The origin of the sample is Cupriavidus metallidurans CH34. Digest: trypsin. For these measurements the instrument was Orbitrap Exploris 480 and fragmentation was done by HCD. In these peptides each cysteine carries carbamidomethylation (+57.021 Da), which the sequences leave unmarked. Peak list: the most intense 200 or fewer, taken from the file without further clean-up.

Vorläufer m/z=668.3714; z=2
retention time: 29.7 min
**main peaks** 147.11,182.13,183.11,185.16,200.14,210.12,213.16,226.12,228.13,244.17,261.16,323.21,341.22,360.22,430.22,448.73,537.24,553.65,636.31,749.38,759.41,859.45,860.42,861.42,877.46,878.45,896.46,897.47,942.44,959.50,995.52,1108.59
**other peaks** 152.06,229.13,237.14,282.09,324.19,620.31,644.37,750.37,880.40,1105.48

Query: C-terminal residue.
Residue: lysine (K).

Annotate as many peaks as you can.
147.11 y_1
261.16 y_2
360.22 y_3
644.37 y_6
759.41 y_7
896.46 y_8
448.73 y_8^2
995.52 y_9
1108.59 y_10
228.13 b_2
341.22 b_3
749.38 b_7
877.46 b_8
878.45 y_8-18
210.12 b_2-18
323.21 b_3-18
324.19 b_3-17
859.45 b_8-18
860.42 b_8-17
430.22 b_8-18^2
959.50 b_9-17
200.14 a_2
185.16 VL-28 internal
213.16 VL internal
237.14 VH internal
861.42 b_8-17 M+1
897.47 y_8 M+1

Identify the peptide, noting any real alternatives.
QVLVHDGQVVNK, 0.99

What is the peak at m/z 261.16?
mz=261.16; ion=y_2; description=the last 2 residues (NK), charge 1+

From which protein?
DNA-directed RNA polymerase subunit beta' (rpoC, Q1LI21), residues 1201 to 1212.

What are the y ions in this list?
y1, y2, y3, y6, y7, y8, y9 and y10.

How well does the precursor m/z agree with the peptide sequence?
Theory gives m/z 668.3726; the error is then -1.8 ppm.